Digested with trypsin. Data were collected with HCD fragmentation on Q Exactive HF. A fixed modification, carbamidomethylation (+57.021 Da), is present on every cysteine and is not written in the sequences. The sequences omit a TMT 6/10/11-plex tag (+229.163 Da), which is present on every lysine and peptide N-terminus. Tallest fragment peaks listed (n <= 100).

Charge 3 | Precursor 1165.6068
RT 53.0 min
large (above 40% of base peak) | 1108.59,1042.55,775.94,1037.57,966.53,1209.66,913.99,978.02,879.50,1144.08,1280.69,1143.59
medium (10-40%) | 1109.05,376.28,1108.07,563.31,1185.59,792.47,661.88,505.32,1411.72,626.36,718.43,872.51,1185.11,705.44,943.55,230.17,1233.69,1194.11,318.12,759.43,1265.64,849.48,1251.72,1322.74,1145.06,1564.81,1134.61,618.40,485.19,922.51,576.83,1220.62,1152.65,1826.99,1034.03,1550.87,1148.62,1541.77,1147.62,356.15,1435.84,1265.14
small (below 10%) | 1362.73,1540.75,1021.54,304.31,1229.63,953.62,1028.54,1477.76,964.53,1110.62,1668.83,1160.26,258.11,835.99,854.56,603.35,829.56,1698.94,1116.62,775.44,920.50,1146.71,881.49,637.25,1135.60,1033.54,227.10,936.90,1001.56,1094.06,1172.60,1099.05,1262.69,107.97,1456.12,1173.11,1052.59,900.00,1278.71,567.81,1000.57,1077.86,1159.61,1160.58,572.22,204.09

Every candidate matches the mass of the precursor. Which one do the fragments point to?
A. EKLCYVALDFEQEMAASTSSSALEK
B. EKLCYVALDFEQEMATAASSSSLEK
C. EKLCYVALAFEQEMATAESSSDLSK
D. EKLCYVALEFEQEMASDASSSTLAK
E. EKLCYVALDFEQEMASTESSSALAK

Option B, EKLCYVALDFEQEMATAASSSSLEK.

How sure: 0.98
Peak identities: y1 = 376.28, y2 = 505.32, y3 = 618.40, y4 = 705.44, y5 = 792.47, y6 = 879.50, y7 = 966.53, y8 = 1037.57, y9 = 1108.59, y10 = 1209.66, y11 = 1280.69, y12 = 1411.72, y14 = 1668.83, b3 = 829.56, b5 = 1152.65, b5 2+ = 576.83, b6 = 1251.72, b6 2+ = 626.36, b7 = 1322.74, b7 2+ = 661.88, b8 = 1435.84, b8 2+ = 718.43, b9 = 1550.87, b9 2+ = 775.94, b10 2+ = 849.48, b11 = 1826.99, b11 2+ = 913.99, b12 2+ = 978.02, b13 2+ = 1042.55, b14 2+ = 1108.07, b15 2+ = 1143.59, b16 2+ = 1194.11, b17 2+ = 1229.63, b18 2+ = 1265.14, y5-NH3 = 775.44, y11-H2O = 1262.69, b13-H2O 2+ = 1033.54, b13-NH3 2+ = 1034.03, b14-H2O 2+ = 1099.05, b16-H2O 2+ = 1185.11, b16-NH3 2+ = 1185.59, b17-H2O 2+ = 1220.62, prec-H2O 3+ = 1159.61, int(EQ) = 258.11, intact tag = 230.17, b18 2+ iso1 = 1265.64